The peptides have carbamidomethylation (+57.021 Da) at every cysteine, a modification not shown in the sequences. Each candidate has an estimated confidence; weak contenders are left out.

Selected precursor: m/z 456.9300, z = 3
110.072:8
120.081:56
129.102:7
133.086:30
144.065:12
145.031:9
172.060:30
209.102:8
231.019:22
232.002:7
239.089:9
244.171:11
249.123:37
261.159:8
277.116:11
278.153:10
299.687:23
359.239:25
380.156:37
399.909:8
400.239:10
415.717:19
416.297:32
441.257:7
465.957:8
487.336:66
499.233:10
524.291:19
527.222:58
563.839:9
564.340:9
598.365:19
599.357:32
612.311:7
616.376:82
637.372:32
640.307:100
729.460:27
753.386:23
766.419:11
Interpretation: (+42.01)-EAHFLLEALRK, good
Formula: C63H101N17O17
Precursor error: +8.8 ppm
Intensity explained: 72%
Species: Homo sapiens
Matched peaks:
110.072	immonium H
120.081	immonium F
129.102	y1-H2O
144.065	a1
172.060	b1
209.102	int. AH
244.171	y4++
261.159	int. FL
299.687	y5-H2O++
380.156	b3
399.909	y10+++
400.239	y10+++ 13C
416.297	y3
487.336	y4
527.222	b4
563.839	y9++
564.340	y9++ 13C
598.365	y5-H2O
599.357	y10++
612.311	a5
616.376	y5
640.307	b5
729.460	y6
753.386	b6

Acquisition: The sample comes from Homo sapiens. Proteolysis: trypsin. Ion dissociation was performed by HCD.